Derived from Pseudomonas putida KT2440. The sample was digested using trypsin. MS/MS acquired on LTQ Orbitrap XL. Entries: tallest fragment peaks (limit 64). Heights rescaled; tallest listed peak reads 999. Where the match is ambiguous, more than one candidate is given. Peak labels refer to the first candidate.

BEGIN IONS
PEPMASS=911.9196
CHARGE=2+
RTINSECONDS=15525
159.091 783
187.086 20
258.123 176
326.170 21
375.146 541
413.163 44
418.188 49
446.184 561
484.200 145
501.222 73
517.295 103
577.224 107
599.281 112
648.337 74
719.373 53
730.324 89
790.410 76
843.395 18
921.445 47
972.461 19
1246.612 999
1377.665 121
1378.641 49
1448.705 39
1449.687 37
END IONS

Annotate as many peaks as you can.
mz,ion
517.295,y4
648.337,y5 +M
719.373,y6 +A
790.410,y7 +A
921.445,y8 +M
1246.612,y11 +PDL
1377.665,y12 +M
375.146,b3 +GMW
446.184,b4 +A
577.224,b5 +M
418.188,a4
258.123,internal WA
326.170,internal PDL
599.281,internal PDLMAA
159.091,W immonium

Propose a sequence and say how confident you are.
* GMWAMPDLMAAMLEQK (0.99)